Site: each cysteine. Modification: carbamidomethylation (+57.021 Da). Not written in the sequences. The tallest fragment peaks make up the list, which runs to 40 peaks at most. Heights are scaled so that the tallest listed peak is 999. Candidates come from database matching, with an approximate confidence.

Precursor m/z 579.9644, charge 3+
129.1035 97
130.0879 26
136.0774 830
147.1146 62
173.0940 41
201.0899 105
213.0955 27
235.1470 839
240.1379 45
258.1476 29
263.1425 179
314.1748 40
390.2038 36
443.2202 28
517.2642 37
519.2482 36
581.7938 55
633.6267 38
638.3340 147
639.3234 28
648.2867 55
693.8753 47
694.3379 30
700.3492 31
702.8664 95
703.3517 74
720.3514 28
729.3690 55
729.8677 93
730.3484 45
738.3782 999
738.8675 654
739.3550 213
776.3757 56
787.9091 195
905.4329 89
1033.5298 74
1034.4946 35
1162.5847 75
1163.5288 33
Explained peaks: 147.1146 -> y1 | 390.2038 -> y3 | 519.2482 -> y4 | 648.2867 -> y5 | 905.4329 -> y7 | 1033.5298 -> y8 | 517.2642 -> y8^2 | 1162.5847 -> y9 | 581.7938 -> y9^2 | 638.3340 -> y10^2 | 738.3782 -> y12^2 | 787.9091 -> y13^2 | 263.1425 -> b2 | 129.1035 -> y1-H2O | 130.0879 -> y1-NH3 | 258.1476 -> y2-H2O | 694.3379 -> y11-NH3^2 | 729.3690 -> y12-H2O^2 | 729.8677 -> y12-NH3^2 | 235.1470 -> a2 | 173.0940 -> internal AE-CO | 201.0899 -> internal AE | 314.1748 -> internal AEI | 443.2202 -> internal AEIE | 136.0774 -> imm Y
Interpretation: YVAEIEKEKEENEK, 99%
PTMs: none
Monoisotopic mass: 1736.8469 Da
Error: +14.1 ppm
Matched intensity: 75%
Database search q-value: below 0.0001
Species: Homo sapiens
Measured neutral mass: 1736.871 Da

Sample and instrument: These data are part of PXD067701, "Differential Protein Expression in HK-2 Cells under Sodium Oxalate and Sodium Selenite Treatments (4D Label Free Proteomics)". Source species: Homo sapiens. Enzymatic digestion was performed using trypsin. Instrument = Q Exactive; fragmentation = HCD.